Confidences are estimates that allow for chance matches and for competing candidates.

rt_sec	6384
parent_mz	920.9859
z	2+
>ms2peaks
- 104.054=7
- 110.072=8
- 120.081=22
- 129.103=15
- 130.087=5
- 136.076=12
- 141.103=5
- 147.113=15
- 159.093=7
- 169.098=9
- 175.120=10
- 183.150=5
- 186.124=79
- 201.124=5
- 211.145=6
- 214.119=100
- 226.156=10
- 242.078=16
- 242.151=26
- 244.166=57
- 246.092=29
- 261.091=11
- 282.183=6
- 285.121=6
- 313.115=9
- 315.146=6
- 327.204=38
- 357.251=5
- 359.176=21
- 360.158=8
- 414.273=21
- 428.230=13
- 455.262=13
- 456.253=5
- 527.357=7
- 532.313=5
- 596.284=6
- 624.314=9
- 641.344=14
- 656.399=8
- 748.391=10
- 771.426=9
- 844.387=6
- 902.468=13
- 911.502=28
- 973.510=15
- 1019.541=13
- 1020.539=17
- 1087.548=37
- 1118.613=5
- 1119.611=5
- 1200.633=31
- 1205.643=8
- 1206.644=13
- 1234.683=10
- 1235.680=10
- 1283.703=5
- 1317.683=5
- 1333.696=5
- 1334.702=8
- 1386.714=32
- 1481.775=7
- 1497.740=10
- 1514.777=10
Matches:
1) NVIQWLNAMDEIGLPK - near certain
Modifications: none
Theoretical neutral mass: 1839.9553 Da
Precursor mass error: +1.1 ppm
Cleavages seen: 14 of 15
Protein match: Ras GTPase-activating-like protein IQGAP1 (IQGAP1, P46940)
Protein positions: 115-130
Order not shown by the fragments: N1-V2
Marked peaks: Imm-M 104.054; y(1)-H2O 129.103; y(1)-NH3 130.087; y(1) 147.113; Imm-W 159.093; int LP-CO 183.150; a(2) 186.124; int LP 211.145; b(2) 214.119; y(2)-H2O 226.156; int IQ 242.151; y(2) 244.166; int QW 315.146; b(3) 327.204; y(3) 357.251; y(4) 414.273; int IQW 428.230; b(4) 455.262; y(5) 527.357; b(5)-NH3 624.314; b(5) 641.344; y(6) 656.399; y(7) 771.426; y(8) 902.468; y(9) 973.510; y(10) 1087.548; y(11) 1200.633; y(12) 1386.714; y(13)-NH3 1497.740; y(13) 1514.777

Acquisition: The biological source of the sample is Homo sapiens. Conditions of this sample: material: bladder tissue; method: LC-MS/MS, Q Exactive HF. Fragmented by HCD.